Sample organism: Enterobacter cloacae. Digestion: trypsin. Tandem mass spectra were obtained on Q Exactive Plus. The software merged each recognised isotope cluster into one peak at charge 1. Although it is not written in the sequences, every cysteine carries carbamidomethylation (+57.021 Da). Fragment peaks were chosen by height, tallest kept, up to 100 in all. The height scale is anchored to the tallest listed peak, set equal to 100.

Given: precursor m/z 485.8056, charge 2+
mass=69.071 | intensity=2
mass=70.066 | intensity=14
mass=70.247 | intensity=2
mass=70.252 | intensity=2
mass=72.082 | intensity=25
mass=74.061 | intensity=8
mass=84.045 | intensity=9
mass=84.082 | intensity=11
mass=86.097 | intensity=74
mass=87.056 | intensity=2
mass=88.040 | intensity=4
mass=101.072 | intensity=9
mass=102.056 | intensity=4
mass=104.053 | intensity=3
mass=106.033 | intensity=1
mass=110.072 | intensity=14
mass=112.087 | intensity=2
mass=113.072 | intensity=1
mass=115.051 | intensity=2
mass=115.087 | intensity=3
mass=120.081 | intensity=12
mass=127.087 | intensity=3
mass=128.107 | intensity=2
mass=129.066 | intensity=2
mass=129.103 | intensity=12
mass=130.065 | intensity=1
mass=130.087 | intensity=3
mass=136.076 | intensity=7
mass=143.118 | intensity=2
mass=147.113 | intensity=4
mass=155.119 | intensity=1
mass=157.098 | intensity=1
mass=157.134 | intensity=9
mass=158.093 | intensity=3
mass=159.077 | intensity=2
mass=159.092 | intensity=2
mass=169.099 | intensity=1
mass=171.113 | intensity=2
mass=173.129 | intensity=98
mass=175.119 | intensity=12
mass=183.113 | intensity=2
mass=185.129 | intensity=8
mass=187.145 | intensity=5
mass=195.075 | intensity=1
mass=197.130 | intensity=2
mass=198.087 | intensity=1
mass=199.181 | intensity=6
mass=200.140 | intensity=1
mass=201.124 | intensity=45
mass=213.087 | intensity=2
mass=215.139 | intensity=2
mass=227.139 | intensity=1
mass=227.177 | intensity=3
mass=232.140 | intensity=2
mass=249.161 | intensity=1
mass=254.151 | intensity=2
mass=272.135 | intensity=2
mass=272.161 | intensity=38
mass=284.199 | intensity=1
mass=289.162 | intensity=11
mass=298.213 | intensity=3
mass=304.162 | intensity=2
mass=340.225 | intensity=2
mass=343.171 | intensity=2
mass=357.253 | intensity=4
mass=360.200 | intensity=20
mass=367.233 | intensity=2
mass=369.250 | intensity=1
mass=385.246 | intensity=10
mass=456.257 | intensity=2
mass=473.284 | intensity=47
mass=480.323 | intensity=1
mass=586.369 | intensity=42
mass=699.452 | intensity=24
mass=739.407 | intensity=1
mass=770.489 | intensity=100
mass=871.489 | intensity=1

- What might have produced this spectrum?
  TVALILAGGR - 99%

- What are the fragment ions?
  175.12: y(1)+; 232.14: y(2)+; 289.16: y(3)+; 360.20: y(4)+; 473.28: y(5)+; 586.37: y(6)+; 699.45: y(7)+; 770.49: y(8)+; 201.12: b(2)+; 272.16: b(3)+; 385.25: b(4)+; 158.09: y(1)-NH3+; 272.14: y(3)-NH3+; 343.17: y(4)-NH3+; 456.26: y(5)-NH3+; 183.11: b(2)-H2O+; 254.15: b(3)-H2O+; 367.23: b(4)-H2O+; 480.32: b(5)-H2O+; 74.06: a(1)+; 173.13: a(2)+; 357.25: a(4)+; 87.06: internal GG-CO; 101.07: internal AG-CO; 115.05: internal GG; 129.07: internal AG; 143.12: internal VA-CO; 157.13: internal AL-CO; 171.11: internal VA; 185.13: internal AL; 199.18: internal LI-CO; 227.18: internal LI; 284.20: internal VAL; 298.21: internal ALI; 72.08: immonium V; 86.10: immonium L/I; 112.09: immonium R-NH3

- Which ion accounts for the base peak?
  Peak at m/z 770.489, assigned y(8)+: the last 8 residues (ALILAGGR), charge 1+.